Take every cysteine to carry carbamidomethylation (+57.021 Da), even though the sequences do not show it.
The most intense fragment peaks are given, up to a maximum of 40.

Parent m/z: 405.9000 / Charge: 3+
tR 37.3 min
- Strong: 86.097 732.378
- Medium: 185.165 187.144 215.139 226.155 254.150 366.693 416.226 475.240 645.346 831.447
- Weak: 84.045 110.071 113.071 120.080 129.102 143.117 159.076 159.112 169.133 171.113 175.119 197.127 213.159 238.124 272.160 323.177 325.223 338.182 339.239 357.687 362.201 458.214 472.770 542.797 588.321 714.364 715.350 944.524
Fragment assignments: imm. L/I = 86.097; y6 = 732.378; y7 = 831.447; b3-H2O = 254.150; int TL-CO = 187.144; y5 = 645.346; y6 2+ = 366.693; y3 = 475.240; y7 2+ = 416.226; int LV-CO = 185.165; int TL = 215.139; y2 = 338.182; imm. H = 110.071; b2 = 171.113; y1 = 175.119; a2 = 143.117; y3 2+ = 238.124; b3 = 272.160; y10-H2O 2+ = 542.797; y5 2+ = 323.177; y8 = 944.524; y8 2+ = 472.770; y4 = 588.321; y6-NH3 = 715.350; int LV = 213.159; int GT = 159.076; y6-H2O = 714.364; int TL-H2O = 197.127; y6-H2O 2+ = 357.687; y3-NH3 = 458.214
Top candidate: LGTLVSGIHYR
Match probability: 99%
Formula: C55H90N16O15 | Theoretical neutral mass: 1214.6772 Da | Matched intensity: 91% | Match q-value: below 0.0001 | Protein match: Luciferase-like monooxygenase (RAM_16130, A0A9R0U8F8) | Protein positions: 72-82 | Observed mass: 1214.678 Da

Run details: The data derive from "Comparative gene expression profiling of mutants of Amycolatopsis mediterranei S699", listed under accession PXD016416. The biological material was derived from Amycolatopsis mediterranei S699. Recorded for this sample: material: cells. Proteolysis: trypsin. Instrument of acquisition: Q Exactive.